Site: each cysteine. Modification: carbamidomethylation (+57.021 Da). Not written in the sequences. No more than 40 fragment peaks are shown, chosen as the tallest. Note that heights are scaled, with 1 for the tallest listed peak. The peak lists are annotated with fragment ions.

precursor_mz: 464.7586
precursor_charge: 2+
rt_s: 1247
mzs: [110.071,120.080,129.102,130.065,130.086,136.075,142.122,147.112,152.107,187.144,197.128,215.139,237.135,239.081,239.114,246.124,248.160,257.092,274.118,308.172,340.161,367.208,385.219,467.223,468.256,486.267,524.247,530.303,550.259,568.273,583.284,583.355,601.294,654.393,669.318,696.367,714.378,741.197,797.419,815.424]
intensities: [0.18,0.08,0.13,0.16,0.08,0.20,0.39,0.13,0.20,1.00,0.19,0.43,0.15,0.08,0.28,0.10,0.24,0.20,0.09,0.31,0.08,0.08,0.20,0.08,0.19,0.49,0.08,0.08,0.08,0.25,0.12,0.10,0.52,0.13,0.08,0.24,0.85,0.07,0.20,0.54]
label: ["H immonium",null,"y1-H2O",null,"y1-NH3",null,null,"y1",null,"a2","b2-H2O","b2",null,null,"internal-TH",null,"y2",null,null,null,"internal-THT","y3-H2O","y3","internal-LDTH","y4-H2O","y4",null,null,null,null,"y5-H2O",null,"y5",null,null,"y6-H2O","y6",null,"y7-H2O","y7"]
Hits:
  LTLDTHTK	99%
Modifications: none
Formula: C40H69N11O14
Share of listed intensity explained: 69%
Bonds covered: 7 of 7
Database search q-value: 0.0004
Protein match: Uncharacterized protein (Fjoh_2059, A5FI83)
Measured neutral mass: 927.503 Da
Order taken from the database: none

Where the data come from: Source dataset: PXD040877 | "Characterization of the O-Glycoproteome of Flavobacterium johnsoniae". The biological material was derived from Flavobacterium johnsoniae UW101. Sample details: strain: UW101; extract: SDS-PAGE gel bands, trypsin digest. Proteins were subjected to digestion with trypsin. Data acquired on Orbitrap Fusion Lumos.